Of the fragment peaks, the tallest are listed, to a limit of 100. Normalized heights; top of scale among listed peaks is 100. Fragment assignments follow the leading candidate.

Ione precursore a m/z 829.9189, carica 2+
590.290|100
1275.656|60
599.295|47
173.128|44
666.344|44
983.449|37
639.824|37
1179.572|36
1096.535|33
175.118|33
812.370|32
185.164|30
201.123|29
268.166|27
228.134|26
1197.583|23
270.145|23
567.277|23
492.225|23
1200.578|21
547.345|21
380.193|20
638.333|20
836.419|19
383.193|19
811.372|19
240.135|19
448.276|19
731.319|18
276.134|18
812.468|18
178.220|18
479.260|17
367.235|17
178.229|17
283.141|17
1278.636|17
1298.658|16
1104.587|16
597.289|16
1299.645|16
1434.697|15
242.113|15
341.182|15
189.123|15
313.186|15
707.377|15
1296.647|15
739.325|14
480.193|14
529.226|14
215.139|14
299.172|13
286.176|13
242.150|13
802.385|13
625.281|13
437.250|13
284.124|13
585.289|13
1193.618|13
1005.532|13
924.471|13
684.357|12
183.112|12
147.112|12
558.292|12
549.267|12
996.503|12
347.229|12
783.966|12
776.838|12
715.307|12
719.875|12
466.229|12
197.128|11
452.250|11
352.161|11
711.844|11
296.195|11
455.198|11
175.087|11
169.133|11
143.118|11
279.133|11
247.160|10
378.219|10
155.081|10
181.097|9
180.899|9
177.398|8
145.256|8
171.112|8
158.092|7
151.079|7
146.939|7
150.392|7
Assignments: 189.123 is y2 +IG, 380.193 is b3 +EHI, 479.260 is b4 +V, 707.377 is b6 +DL, 836.419 is b7 +E, 983.449 is b8 +M(+15.99), 492.225 is b8²⁺, 1096.535 is b9 +L, 1197.583 is b10 +T, 599.295 is b10²⁺, 1296.647 is b11 +V, 171.112 is y2-H2O, 1179.572 is b10-H2O, 590.290 is b10-H2O²⁺, 1278.636 is b11-H2O, 639.824 is b11-H2O²⁺
Putative peptide: EHIVDLEM(+15.99)LTVSSIG
Match confidence: 98%
Mods: oxidation on M8
Elemental formula: C71H119N17O26S
Theoretical neutral mass: 1657.8233 Da
Error: -0.0 ppm
Explained intensity: 26%
Bond coverage: 9 of 14
Taxon: Homo sapiens
Precursor neutral mass: 1657.823 Da
Cleavage: one end was not made by the enzyme
Order not shown by the fragments: E1-I3, D5-L6, I14-G15

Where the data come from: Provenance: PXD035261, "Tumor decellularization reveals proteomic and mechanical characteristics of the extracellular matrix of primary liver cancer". The biological material was derived from Homo sapiens. The protease used was trypsin. Peptides were fragmented with HCD and the spectra were recorded on Orbitrap Fusion Lumos.